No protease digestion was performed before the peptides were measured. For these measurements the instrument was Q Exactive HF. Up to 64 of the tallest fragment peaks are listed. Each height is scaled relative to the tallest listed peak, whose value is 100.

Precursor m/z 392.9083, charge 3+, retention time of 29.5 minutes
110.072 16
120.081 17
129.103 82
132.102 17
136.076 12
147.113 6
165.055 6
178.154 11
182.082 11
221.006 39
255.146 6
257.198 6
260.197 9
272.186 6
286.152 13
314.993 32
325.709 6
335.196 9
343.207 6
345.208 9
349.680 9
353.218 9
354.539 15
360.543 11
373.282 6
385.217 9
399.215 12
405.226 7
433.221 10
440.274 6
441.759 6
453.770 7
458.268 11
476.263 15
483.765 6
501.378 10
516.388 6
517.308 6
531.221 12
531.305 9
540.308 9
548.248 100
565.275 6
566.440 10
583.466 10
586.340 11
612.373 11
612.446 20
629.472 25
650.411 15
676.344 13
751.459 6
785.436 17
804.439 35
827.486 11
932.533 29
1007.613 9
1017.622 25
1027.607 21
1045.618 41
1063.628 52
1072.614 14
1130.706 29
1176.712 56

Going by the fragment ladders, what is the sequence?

The neutral mass is 1175.703 Da for the 3+ precursor at m/z 392.9083.

y series, C-terminal residue first, counted from water plus a proton (19.018):
y1 132.102: +113.084 = L/I
y3 373.282: +241.180 = tentatively K + L/I, order unknown
y4 501.378: +128.096 = K
y5 629.472: +128.094 = K
From the final y ion to the full peptide (MH+): 547.24 = a gap (residues unknown)

Reading from the N-terminal end, the b series starts at a proton (1.007):
b2 286.152: +285.145 = tentatively E + R, or V + W, order unknown
b3 433.221: +147.069 = F
b4 548.248: +115.027 = D
b5 676.344: +128.096 = K
b6 804.439: +128.095 = K
b7 932.533: +128.094 = K
b8 1045.618: +113.085 = L/I
Subtracting water and the last b ion from MH+: 113.08 = L/I

Partial sequence: (285.145 Da)FDKKKLL. Read L as L or I.

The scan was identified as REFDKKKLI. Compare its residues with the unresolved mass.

285.145 Da is RE, whose residues add up to 285.144.
Its calculated mass is 1175.703 Da, and the precursor gives 1175.703.

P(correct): 99%
Fragment ions: y1 132.102; y3 373.282; y4 501.378; y5 629.472; b2 286.152; b3 433.221; b4 548.248; b5 676.344; b6 804.439; b7 932.533; b8 1045.618; y5-NH3 612.446; b4-NH3 531.221; b8-H2O 1027.607; a3 405.226; a8 1017.622; parent 1176.712; imm F 120.081